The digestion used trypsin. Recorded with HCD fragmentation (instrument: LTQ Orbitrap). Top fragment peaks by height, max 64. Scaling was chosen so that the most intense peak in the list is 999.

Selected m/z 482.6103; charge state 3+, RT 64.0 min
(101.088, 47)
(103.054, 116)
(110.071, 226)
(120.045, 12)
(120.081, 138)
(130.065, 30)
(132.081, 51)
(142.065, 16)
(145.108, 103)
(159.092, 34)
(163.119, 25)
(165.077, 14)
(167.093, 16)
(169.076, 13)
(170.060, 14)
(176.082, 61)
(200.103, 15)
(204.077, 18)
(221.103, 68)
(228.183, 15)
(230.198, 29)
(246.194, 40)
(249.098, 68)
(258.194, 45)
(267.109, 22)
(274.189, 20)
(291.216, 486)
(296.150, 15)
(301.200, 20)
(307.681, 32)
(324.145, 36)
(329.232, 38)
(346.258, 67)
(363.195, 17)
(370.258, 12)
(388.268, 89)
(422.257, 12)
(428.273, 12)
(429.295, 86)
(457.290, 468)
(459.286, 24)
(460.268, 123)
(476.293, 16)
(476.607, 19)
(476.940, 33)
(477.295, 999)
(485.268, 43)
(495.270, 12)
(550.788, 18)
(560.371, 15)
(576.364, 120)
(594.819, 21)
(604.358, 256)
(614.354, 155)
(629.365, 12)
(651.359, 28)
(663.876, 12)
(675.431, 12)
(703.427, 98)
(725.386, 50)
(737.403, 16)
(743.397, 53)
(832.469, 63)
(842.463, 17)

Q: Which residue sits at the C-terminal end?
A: Lysine, i.e. K.

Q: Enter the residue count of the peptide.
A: Peptide length = 9 residues.

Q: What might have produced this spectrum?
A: [+144.1021]-LAQFVEHWK[+144.1021] (0.99)

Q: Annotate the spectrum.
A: 291.216 = y1 +K[+144.1021], 477.295 = y2 +W, 614.354 = y3 +H, 307.681 = y3++, 743.397 = y4 +E, 842.463 = y5 +V, 495.270 = y6++ +F, 594.819 = y8++ +AQ, 258.194 = b1 +[+144.1021]-L, 329.232 = b2 +A, 457.290 = b3 +Q, 604.358 = b4 +F, 703.427 = b5 +V, 832.469 = b6 +E, 485.268 = b7++ +H, 274.189 = y1-NH3, 459.286 = y2-H2O, 460.268 = y2-NH3, 725.386 = y4-H2O, 363.195 = y4-H2O++, 550.788 = y7-NH3++, 230.198 = a1, 429.295 = a3, 576.364 = a4, 675.431 = a5, 476.607 = p-H2O+++, 200.103 = internal-AQ, 249.098 = internal-EH-H2O, 267.109 = internal-EH, 296.150 = internal-HW-CO, 324.145 = internal-HW, 110.071 = H immonium, 120.081 = F immonium, 159.092 = W immonium, 145.108 = intact tag, 476.940 = p-H2O+++ iso1

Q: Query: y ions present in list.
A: y1, y2, y3, y4, y5, y6 and y8.